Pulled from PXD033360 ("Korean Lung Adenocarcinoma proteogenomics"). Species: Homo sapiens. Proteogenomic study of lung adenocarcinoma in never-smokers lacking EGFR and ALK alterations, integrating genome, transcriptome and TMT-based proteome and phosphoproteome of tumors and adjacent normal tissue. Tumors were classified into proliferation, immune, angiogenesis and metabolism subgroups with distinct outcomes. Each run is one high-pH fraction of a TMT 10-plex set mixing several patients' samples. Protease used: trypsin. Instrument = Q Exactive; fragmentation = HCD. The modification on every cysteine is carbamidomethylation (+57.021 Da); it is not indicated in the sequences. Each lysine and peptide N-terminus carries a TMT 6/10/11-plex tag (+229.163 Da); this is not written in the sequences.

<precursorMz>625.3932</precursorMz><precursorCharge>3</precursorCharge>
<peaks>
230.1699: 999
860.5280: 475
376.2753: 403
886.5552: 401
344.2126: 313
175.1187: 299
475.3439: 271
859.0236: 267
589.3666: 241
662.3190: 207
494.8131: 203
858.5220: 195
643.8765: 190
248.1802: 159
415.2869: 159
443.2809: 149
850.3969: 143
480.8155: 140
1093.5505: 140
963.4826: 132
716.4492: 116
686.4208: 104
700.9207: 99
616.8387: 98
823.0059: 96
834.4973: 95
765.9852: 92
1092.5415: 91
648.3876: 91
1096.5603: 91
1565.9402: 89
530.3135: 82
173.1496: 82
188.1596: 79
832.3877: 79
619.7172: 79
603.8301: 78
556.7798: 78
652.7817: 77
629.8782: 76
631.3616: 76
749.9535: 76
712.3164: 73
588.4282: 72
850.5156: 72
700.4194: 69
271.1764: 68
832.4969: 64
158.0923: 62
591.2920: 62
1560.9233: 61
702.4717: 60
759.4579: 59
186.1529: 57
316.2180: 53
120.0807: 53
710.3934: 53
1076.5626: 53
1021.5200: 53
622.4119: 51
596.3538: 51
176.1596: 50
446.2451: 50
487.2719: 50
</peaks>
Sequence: NVSTKPSNIVK (99%)
Mods: only the fixed ones
Neutral mass: 1873.158 Da
Peak annotations:
230.1699,whole tag
316.2180,a(1)
344.2126,b(1)
376.2753,y(1)
415.2869,a(2)
443.2809,b(2)
475.3439,y(2)
494.8131,b(5) 2+
530.3135,b(3)
588.4282,y(3)
619.7172,prec-NH3 3+
622.4119,y(7) 2+
631.3616,b(4)
643.8765,b(8) 2+
700.4194,b(9) 2+
700.9207,b(9) 2+ isotope
702.4717,y(4)
716.4492,y(9) 2+
749.9535,b(10) 2+
765.9852,y(10) 2+
886.5552,y(6)
Further peaks fit a co-eluting peptide: SETDTSLIR (2+), giving y(1) 175.1187, b(2) 446.2451, y(5) 589.3666, b(4) 662.3190, b(6) 850.3969, b(7) 963.4826, b(8) 1076.5626